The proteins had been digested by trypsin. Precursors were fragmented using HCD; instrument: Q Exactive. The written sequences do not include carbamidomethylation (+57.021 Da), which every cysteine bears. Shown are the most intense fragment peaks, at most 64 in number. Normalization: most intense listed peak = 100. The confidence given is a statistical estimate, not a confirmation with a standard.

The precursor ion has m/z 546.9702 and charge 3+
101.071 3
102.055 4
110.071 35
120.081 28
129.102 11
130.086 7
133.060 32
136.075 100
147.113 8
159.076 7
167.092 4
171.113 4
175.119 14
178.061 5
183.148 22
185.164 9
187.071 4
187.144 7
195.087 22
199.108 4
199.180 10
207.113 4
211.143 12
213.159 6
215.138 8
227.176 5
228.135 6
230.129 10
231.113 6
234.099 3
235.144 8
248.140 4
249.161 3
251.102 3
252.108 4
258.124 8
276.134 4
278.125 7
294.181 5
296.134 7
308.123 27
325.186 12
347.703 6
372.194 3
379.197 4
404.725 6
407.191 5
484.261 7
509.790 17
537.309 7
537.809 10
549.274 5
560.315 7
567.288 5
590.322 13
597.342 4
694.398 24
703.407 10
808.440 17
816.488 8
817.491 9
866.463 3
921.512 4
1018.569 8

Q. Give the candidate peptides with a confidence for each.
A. SGYVLTPINPLHTAR - 0.99

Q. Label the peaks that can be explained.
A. H immonium 110.071 | Y immonium 136.075 | internal TP-CO 171.113 | y1 175.119 | internal PI-CO 183.148 | internal VL-CO 185.164 | internal LT-CO 187.144 | internal TP 199.108 | internal PI 211.143 | internal VL 213.159 | internal LT 215.138 | internal IN 228.135 | b3 308.123 | internal PIN 325.186 | y6^2 347.703 | a4 379.197 | y7^2 404.725 | b4 407.191 | y4 484.261 | y9^2 509.790 | y10^2 560.315 | y5 597.342 | y6 694.398 | y7 808.440 | y9 1018.569

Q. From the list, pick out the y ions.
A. y1, y4, y5, y6, y7, y9 and y10.

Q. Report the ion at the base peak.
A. That peak, m/z 136.075, is Y immonium: the immonium ion of tyrosine.